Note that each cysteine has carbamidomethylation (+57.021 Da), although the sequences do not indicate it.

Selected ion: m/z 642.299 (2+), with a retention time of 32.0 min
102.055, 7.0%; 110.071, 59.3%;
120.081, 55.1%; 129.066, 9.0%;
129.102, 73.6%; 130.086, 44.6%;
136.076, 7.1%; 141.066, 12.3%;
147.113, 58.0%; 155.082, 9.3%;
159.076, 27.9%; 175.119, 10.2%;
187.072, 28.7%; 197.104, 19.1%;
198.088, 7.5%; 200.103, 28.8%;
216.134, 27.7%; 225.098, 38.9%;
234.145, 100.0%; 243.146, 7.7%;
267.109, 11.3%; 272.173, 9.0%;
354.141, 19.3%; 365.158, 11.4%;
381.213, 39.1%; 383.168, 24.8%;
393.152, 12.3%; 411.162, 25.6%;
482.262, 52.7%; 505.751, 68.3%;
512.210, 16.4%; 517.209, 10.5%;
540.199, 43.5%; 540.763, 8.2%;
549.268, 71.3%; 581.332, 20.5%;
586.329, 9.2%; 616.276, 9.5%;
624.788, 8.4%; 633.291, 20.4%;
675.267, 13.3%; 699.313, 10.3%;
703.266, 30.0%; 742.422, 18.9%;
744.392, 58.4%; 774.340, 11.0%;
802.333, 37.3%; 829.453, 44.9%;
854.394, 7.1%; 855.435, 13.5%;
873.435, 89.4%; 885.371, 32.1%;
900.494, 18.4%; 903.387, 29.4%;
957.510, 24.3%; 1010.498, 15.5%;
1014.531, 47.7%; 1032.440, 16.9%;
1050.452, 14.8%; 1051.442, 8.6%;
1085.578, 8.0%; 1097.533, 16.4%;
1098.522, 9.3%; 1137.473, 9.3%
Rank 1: GESHEYVTFSK
Chance of being right: 0.99
Modified residues: none | Share of listed intensity explained: 79% | Bonds covered: 9 of 10 | Measured neutral mass: 1282.583 Da
Fragment assignments: 102.055 Imm-E; 110.071 Imm-H; 120.081 Imm-F; 129.102 y1-H2O; 130.086 y1-NH3; 136.076 Imm-Y; 147.113 y1; 159.076 a2; 187.072 b2; 197.104 internal SH-CO; 216.134 y2-H2O; 225.098 internal SH; 234.145 y2; 267.109 internal HE; 354.141 internal ESH; 381.213 y3; 383.168 a4; 393.152 b4-H2O; 411.162 b4; 482.262 y4; 505.751 y8²⁺; 512.210 a5; 540.199 b5; 549.268 y9²⁺; 581.332 y5; 633.291 p-H2O²⁺; 703.266 b6; 744.392 y6; 774.340 a7; 802.333 b7; 855.435 y7-H2O; 873.435 y7; 885.371 b8-H2O; 903.387 b8; 1010.498 y8; 1032.440 b9-H2O; 1050.452 b9; 1097.533 y9; 1137.473 b10
Likely interfering peptide: AGAAGGASVGGSGLPR, 2+, precursor 642.84. Ions: 129.066 b2; 175.119 y1; 200.103 b3; 272.173 y2; 586.329 y6; 742.422 y8; 829.453 y9; 900.494 y10; 957.510 y11; 1014.531 y12

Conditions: Source species: Homo sapiens. Conditions of this sample: strain: U2OS; treatment: untreated; time: 0 h; extract: His10-SUMO-2 conjugate purification (denaturing). Proteins were proteolysed with trypsin. Precursor fragmentation: HCD.